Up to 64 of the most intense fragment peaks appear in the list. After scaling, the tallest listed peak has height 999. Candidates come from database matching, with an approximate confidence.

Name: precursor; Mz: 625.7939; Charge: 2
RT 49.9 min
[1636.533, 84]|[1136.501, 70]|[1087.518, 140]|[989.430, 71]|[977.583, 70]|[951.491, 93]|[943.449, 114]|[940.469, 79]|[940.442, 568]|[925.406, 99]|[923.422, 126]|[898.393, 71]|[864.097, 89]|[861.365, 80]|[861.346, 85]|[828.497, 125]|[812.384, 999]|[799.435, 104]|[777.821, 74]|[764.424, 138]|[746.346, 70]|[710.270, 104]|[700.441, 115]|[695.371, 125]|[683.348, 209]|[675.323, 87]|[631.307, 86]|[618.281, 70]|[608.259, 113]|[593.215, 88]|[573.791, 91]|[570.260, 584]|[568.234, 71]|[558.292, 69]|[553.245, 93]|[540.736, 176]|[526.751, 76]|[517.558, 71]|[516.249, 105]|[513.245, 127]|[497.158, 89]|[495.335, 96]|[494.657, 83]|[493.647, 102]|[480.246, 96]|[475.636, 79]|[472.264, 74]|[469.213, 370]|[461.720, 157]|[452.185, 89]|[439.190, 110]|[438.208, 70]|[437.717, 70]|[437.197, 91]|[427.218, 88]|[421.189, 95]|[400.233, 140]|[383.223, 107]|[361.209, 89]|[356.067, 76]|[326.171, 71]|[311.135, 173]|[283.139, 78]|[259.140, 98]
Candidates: {"YFQELTMYR": "very high"}
Modifications: none; Elemental formula: C58H83N13O16S; Monoisotopic mass: 1249.5801 Da; Mass error: -5.5 ppm; Matched intensity: 40%; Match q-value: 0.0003; Residues whose order the peaks leave open: M7-R9
Marked peaks:
* 283.139 = a2
* 311.135 = b2
* 421.189 = b3-H2O
* 439.190 = b3
* 452.185 = y3-NH3
* 461.720 = y7-H2O 2+
* 469.213 = y3
* 553.245 = y4-NH3
* 568.234 = b4
* 570.260 = y4
* 683.348 = y5
* 812.384 = y6
* 923.422 = y7-NH3
* 940.469 = y7
* 1087.518 = y8

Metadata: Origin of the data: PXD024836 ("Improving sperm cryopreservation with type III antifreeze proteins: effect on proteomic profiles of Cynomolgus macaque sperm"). The peptides come from proteins digested with trypsin. Tandem mass spectra were obtained on timsTOF Pro.